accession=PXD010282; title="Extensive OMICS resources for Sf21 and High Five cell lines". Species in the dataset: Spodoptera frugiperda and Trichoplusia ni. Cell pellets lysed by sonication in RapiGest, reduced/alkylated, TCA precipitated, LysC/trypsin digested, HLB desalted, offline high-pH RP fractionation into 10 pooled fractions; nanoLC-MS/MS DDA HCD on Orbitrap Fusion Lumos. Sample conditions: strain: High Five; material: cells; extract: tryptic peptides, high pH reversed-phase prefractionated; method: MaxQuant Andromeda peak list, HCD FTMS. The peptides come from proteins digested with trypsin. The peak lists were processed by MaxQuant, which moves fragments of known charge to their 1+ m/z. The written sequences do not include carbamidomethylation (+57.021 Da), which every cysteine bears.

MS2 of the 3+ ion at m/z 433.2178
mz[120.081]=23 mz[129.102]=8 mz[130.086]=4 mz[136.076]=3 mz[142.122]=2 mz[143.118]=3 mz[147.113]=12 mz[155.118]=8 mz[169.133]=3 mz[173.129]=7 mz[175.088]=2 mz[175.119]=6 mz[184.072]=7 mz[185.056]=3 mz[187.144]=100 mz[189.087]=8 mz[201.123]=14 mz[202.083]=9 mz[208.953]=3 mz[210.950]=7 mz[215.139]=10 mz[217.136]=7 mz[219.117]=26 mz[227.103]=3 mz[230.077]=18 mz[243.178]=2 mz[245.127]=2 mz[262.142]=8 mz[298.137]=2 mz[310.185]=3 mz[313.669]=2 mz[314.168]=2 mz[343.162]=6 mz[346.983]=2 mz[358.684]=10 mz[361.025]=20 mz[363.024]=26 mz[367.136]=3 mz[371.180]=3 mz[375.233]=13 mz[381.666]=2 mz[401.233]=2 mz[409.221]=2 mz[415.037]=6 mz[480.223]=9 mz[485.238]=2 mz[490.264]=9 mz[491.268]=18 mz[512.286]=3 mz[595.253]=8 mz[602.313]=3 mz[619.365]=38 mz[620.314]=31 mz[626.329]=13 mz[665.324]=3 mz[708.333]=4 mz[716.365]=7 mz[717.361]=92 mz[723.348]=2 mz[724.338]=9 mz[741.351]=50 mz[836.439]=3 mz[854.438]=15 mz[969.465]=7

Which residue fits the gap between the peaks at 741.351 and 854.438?
The gap comes to 113.087. The residue that fits is leucine or isoleucine (L/I), residue mass 113.084.

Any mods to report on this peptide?
Yes, this peptide carries deamidation on N6.

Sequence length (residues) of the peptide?
A total of 11 residues.

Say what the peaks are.
  147.113 y1
  262.142 y2
  512.286 y4
  626.329 y5
  313.669 y5++
  741.351 y6
  371.180 y6++
  854.438 y7
  969.465 y8
  485.238 y8++
  215.139 b2
  129.102 y1-H2O
  130.086 y1-NH3
  723.348 y6-H2O
  724.338 y6-NH3
  836.439 y7-H2O
  187.144 a2
  343.162 internal-LND
  367.136 internal-N[Deamidated]NH
  480.223 internal-LN[Deamidated]NH

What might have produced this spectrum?
1. TLNDLN[Deamidated]NHLDK (confidence 0.99)

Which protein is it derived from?
Ubiquitin carboxyl-terminal hydrolase (LOC113503645, A0A7E5WL51, Trichoplusia ni), residues 695 to 705.

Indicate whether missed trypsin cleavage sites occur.
No missed cleavages.

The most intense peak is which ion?
Peak m/z 187.144 -> a2: the first 2 residues (TL), charge 1+, minus CO.